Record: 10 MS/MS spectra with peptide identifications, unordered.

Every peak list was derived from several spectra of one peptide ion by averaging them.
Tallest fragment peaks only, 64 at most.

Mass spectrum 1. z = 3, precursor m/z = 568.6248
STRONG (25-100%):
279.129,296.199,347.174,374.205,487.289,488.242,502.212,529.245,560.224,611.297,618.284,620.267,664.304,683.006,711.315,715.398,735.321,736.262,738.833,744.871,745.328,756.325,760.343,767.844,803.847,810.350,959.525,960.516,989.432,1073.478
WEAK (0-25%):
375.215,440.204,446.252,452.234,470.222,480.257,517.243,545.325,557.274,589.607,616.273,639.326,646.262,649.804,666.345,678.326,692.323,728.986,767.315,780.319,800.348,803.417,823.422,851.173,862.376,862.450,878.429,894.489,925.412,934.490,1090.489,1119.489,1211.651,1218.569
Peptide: KDDGTVEPFEVIGAAR
Confidence: 90%
Order not fixed by the main ion series: K1-V6, E10-V11, G13-R16
Fragment assignments:
ion	m/z
y4	374.21
y9(2+)	480.26
y5	487.29
b6	616.27
y7	715.40
b7	745.33
y8	862.45
y9	959.53
y9+i	960.52
b9	989.43

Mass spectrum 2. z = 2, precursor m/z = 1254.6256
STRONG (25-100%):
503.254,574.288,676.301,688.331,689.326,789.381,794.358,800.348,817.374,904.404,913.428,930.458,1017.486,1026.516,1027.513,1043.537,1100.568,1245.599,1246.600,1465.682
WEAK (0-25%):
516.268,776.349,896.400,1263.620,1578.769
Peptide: LFNQANEILGYDLLDLC[+57.0215]TNGPK
Confidence: 99%
Order not fixed by the main ion series: L1-Q4, D12-L13, T18-K22
Fragment assignments:
ion	m/z
b4	503.25
y5	516.27
b5	574.29
y6	676.30
b6	688.33
b6+i	689.33
y7	789.38
b7-NH3	800.35
b7	817.37
y8	904.40
b8-NH3	913.43
b8	930.46
y9	1017.49
b9-NH3	1026.52
b9-NH3+i	1027.51
b9	1043.54
b10	1100.57
y11	1245.60
b11-NH3	1246.60
b11	1263.62
y13	1465.68
y14	1578.77

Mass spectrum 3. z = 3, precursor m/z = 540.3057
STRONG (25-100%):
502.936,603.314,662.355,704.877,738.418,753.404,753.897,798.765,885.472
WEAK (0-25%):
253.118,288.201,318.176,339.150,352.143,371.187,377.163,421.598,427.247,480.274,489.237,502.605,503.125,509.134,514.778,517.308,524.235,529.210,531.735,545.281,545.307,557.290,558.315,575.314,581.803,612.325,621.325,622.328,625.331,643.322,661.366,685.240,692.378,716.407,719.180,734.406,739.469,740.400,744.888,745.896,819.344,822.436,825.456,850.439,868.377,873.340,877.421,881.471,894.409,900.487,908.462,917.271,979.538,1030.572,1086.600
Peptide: IPSVHSIFLFMSIK
Confidence: 99%
Order not fixed by the main ion series: V4-S6, F10-K14
Fragment assignments:
ion	m/z
y13(3+)	502.61
b6-H2O	603.31
b6	621.33
y5	625.33
y11(2+)	661.37
y12(2+)	704.88
b7-H2O	716.41
b7	734.41
y6	738.42
y13-NH3(2+)	744.89
y13(2+)	753.40
y13(2+)+i	753.90
b8	881.47
y7	885.47

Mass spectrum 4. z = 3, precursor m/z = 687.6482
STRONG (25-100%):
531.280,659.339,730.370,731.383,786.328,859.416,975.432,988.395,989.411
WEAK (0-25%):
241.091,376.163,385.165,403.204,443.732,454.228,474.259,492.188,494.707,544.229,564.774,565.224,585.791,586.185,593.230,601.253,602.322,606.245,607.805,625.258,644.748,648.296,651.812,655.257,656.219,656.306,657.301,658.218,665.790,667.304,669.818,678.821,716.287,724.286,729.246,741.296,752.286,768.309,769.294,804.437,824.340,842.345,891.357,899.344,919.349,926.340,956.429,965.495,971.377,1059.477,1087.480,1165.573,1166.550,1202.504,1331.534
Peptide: IGGSGNDNAMAVDEAGAGAAANK
Confidence: 90%
Order not fixed by the main ion series: I1-D7, N8-A9, M10-A11, A19-K23
Fragment assignments:
ion	m/z
y5	474.26
y6	531.28
b7	601.25
y7	602.32
y8	659.34
y9	730.37
y9+i	731.38
b9-H2O	768.31
b9-NH3	769.29
b9	786.33
y10	859.42
b10-H2O	899.34
y11-H2O	956.43
b11-NH3	971.38
b11	988.40
b11+i	989.41
a12	1059.48
b12	1087.48
b13	1202.50
b14	1331.53

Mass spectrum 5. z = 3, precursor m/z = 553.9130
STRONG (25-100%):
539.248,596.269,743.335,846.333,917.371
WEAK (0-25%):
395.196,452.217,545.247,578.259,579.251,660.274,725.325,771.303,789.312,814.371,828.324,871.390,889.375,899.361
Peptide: KASEEDEGAFGSGGYR
Confidence: 99%
Order not fixed by the main ion series: K1-E5, G14-R16
Fragment assignments:
ion	m/z
y3	395.20
y4	452.22
y5	539.25
b5	545.25
y6-H2O	578.26
y6	596.27
b6	660.27
y7-H2O	725.33
y7	743.34
b7-H2O	771.30
b7	789.31
y8	814.37
b8-H2O	828.32
b8	846.33
y9	871.39
a9	889.38
b9-H2O	899.36
b9	917.37

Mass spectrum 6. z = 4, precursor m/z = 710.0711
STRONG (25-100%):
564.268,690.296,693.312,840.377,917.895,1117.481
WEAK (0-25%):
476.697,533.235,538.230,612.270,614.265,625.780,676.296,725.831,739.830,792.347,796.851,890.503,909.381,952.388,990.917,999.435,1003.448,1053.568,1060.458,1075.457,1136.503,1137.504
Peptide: KHEYYC[+57.0215]AIANEVNQGGYFEPEYR
Confidence: 99%
Order not fixed by the main ion series: K1-A7, P20-R23
Fragment assignments:
ion	m/z
b7(2+)	476.70
b8(2+)	533.24
y4	564.27
b16(3+)	612.27
y10-H2O(2+)	614.27
b10(2+)	625.78
b11(2+)	690.30
y5	693.31
b12(2+)	739.83
b13(2+)	796.85
y6	840.38
b16-NH3(2+)	909.38
b16(2+)	917.90
b7	952.39
b17-NH3(2+)	990.92
b17(2+)	999.44
y7	1003.45
y8	1060.46
y9	1117.48
b9	1136.50
b9+i	1137.50

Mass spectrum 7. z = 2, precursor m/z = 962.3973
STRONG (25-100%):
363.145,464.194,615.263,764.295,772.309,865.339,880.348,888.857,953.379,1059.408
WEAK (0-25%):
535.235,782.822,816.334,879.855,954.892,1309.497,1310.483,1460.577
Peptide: KGDAAGDPM[+15.9949]EATNDATSQE
Confidence: 90%
Order not fixed by the main ion series: K1-D7, P8-A11, N13-D14, S17-Q18
Fragment assignments:
ion	m/z
y3	363.15
y4	464.19
y5	535.24
b7	615.26
y7	764.30
b16-H2O(2+)	772.31
y8	865.34
b18-H2O(2+)	879.86
b18-NH3(2+)	880.35
b18(2+)	888.86
precursor-H2O(2+)	953.38
b11	1059.41
y12	1309.50
b15	1460.58

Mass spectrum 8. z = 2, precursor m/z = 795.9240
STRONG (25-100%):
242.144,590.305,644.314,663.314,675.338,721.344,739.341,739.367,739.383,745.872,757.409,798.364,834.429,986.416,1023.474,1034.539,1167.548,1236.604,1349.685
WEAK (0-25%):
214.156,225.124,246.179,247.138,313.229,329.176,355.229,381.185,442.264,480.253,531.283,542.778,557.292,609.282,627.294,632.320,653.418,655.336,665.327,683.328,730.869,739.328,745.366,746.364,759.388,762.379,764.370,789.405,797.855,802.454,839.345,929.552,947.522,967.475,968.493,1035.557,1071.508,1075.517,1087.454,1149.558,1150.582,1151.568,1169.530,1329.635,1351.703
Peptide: IQISDSLIMADSAVK
Confidence: 99%
Order not fixed by the main ion series: A10-A13, V14-K15
Fragment assignments:
ion	m/z
a2	214.16
b2-NH3	225.12
b2	242.14
y2	246.18
int(QIS)	329.18
b3	355.23
b4	442.26
b5	557.29
y6	590.31
b6-NH3	627.29
b6	644.31
y13(2+)	675.34
y7	721.34
y14-NH3(2+)	730.87
y14(2+)	739.38
b7	757.41
y8	834.43
y9	947.52
y10	1034.54
y10+i	1035.56
y11	1149.56
y12	1236.60
y13	1349.69

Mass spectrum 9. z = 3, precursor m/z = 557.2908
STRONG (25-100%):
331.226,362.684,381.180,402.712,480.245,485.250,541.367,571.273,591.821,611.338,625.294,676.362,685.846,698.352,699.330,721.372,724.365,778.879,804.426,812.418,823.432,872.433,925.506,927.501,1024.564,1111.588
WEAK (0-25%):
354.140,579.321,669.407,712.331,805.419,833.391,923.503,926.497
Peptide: LDAGMASVLLQHSEAK
Confidence: 99%
Order not fixed by the main ion series: G4-M5, H12-K16
Fragment assignments:
ion	m/z
int(HSE)	354.14
y5	571.27
y11(2+)	591.82
y13(2+)	685.85
y6	699.33
y14(2+)	721.37
y15(2+)	778.88
y7	812.42
y8	925.51
y8+i	926.50
y9	1024.56
y10	1111.59

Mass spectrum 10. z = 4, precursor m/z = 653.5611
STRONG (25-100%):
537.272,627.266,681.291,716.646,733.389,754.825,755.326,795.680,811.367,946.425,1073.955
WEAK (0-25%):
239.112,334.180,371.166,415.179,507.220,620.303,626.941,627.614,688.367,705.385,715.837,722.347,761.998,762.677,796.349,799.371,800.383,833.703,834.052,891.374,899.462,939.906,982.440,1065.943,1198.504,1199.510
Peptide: ILTHPGNPC[+57.0215]IFYDHFFDWGFK
Confidence: 99%
Order not fixed by the main ion series: P5-N7, D13-H14, F16-D17, W18-K21
Fragment assignments:
ion	m/z
int(TH)	239.11
int(PC[+57.0215]I)	371.17
y4	537.27
y14(3+)	626.94
y14(3+)+i	627.27
y10(2+)	681.29
a7	705.39
b7	733.39
y11(2+)	754.83
y11(2+)+i	755.33
y18(3+)	762.00
y19(3+)	795.68
y6	799.37
y12(2+)	811.37
y13(2+)	891.37
y14(2+)	939.91
y7	946.43
y17(2+)	1073.96
y9	1198.50
y9+i	1199.51

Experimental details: Sample source (organism): Zea mays. The fragments were produced by CID.